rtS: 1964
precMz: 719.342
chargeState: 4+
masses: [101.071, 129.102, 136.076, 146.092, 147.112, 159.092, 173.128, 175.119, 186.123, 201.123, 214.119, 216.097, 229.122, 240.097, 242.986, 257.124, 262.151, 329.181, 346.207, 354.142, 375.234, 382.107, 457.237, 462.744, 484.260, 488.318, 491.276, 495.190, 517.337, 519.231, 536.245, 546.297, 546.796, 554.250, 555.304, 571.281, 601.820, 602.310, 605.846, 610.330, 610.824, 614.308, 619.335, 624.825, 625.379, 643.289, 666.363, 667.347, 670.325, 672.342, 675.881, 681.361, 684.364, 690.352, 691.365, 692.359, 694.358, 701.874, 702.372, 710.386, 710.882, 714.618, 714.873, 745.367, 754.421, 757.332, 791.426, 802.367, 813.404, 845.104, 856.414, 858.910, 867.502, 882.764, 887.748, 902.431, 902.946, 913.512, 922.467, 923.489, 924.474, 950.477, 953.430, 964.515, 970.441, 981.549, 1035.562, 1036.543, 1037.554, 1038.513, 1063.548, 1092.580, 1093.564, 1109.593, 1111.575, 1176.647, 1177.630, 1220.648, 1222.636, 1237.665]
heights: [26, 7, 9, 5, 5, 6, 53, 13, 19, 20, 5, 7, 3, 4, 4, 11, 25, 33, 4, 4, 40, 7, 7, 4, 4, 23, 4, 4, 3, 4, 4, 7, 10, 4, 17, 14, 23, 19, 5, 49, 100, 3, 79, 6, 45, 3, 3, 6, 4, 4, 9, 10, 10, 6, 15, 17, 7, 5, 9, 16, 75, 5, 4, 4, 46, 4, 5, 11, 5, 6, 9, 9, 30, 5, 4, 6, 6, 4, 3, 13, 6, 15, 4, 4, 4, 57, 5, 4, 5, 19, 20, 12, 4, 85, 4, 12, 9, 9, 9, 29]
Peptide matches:
1. NVNREGWNTSIDCYLADGGYEELKK: 90%
Explained intensity: 11% | Source protein: NADH dehydrogenase (Quinone) (Amuc_1612, B2ULY8) | Location: 22-46
Fragment annotation: [(129.102, "y1-H2O"), (136.076, "immonium Y"), (147.112, "y1"), (159.092, "immonium W"), (186.123, "a2"), (214.119, "b2"), (484.260, "b4"), (517.337, "y4"), (536.245, "b9^2"), (670.325, "b6"), (791.426, "y6-H2O"), (802.367, "y14^2"), (856.414, "b7"), (858.910, "y15^2"), (887.748, "y23^3"), (902.431, "y16^2"), (923.489, "y8"), (953.430, "b8-NH3"), (970.441, "b8"), (1038.513, "y9"), (1222.636, "y11")]
Probably co-isolated: SIQQNLEHILSR, 2+, precursor 719.40. Ions: y1 175.119, b2 201.123, y2 262.151, b3 329.181, y3 375.234, y4 488.318, b5 571.281, y5 625.379, b6 684.364, y6 754.421, y7 867.502, y8 981.549, b9 1063.548, y10 1237.665

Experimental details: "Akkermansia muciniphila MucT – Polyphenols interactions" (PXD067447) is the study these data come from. Sample from Akkermansia muciniphila ATCC BAA-835. Recorded for this sample: strain: MucT (ATCC BAA-835); material: cells; medium: basal medium; treatment: vehicle control; time: 12 h. Protease: trypsin. Instrument: Orbitrap Exploris 480, HCD.